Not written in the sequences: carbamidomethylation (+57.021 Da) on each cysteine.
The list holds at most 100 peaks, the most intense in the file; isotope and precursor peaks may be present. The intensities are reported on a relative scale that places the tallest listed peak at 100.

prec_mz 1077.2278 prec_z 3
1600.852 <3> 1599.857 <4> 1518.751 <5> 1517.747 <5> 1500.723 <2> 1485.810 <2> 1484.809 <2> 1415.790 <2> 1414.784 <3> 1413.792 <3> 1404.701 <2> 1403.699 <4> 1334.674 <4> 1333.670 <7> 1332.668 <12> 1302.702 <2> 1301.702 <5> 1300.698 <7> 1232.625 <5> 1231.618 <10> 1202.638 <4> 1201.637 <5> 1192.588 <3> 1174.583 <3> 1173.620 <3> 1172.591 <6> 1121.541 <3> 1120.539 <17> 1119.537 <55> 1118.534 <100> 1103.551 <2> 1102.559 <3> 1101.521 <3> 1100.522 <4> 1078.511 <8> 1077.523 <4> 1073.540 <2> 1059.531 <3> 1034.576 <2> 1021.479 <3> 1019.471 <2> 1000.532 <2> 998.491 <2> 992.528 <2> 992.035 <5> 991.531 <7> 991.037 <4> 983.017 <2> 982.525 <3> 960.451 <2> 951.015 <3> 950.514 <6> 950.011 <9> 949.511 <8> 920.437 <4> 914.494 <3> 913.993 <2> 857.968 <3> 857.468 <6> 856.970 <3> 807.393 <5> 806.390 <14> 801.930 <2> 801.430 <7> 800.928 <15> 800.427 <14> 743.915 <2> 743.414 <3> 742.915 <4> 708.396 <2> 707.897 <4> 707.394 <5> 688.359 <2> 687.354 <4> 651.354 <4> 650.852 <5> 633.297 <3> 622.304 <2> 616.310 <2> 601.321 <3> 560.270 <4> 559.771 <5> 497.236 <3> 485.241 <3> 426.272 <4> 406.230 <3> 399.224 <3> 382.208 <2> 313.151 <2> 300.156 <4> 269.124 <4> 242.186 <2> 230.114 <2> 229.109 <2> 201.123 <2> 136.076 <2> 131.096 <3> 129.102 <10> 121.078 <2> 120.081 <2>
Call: KLPSPGFM(+15.99)VEVVLADINATIPTNPSSETASK
How sure: confident, 99%
Elemental formula: C142H233N35O48S
Protein's organism: Arabidopsis thaliana
Order not fixed by the main ion series: K1-L2, P3-S4, P5-E10, P24-S25, S26-E27, T28-K31
Peak identities: 1118.534 y11, 1119.537 y11 isotope, 1120.539 y11 2nd isotope, 800.928 b15^2+ isotope, 806.390 y8, 800.427 b15^2+, 1332.668 y13, 129.102 y1-H2O, 1231.618 y12, 950.011 b18^2+ isotope, 949.511 b18^2+, 1333.670 y13 isotope, 991.531 b19-NH3^2+, 801.430 b15^2+ 2nd isotope, 1300.698 b12, 950.514 b18^2+ 2nd isotope, 857.468 b16^2+ isotope, 1517.747 y15, 807.393 y8 isotope, 650.852 b12^2+, 992.035 b19-NH3^2+ isotope, 1232.625 y12 isotope, 707.394 b13^2+, 1301.702 b12 isotope, 1201.637 b11, 559.771 y11^2+, 1518.751 y15 isotope, 920.437 y9, 1100.522 y11-H2O, 651.354 b12^2+ isotope, 560.270 y11^2+ isotope, 707.897 b13^2+ isotope, 991.037 b19-H2O^2+, 300.156 internal LAD, 426.272 b4, 1403.699 y14, 1599.857 b15, 1202.638 b11 isotope, 742.915 b14^2+, 1334.674 y13 2nd isotope, 743.414 b14^2+ isotope, 1413.792 b13, 1021.479 y10, 399.224 internal VLAD, 1121.541 y11 3rd isotope, 1102.559 b10, 856.970 b16^2+, 857.968 b16^2+ 2nd isotope, 1414.784 b13 isotope, 914.494 b17^2+ isotope, 1600.852 b15 isotope, 951.015 b18^2+ 3rd isotope, 1101.521 y11-H2O isotope, 1173.620 a11, 497.236 internal PTNPS, 601.321 b11^2+, 406.230 y4, 313.151 internal PTN, 1485.810 b14 isotope, 1404.701 y14 isotope, 708.396 b13^2+ 2nd isotope, 616.310 y12^2+, 622.304 y6, 992.528 b19-NH3^2+ 2nd isotope, 1484.809 b14, 1302.702 b12 2nd isotope, 913.993 b17^2+, 743.915 b14^2+ 2nd isotope, 120.081 Imm-F, 1415.790 b13 2nd isotope, 242.186 b2, 1500.723 y15-NH3, 801.930 b15^2+ 3rd isotope, 1103.551 b10 isotope

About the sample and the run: In terms of species, the sample is from Arabidopsis thaliana. Mass spectrometer: Orbitrap Fusion Lumos.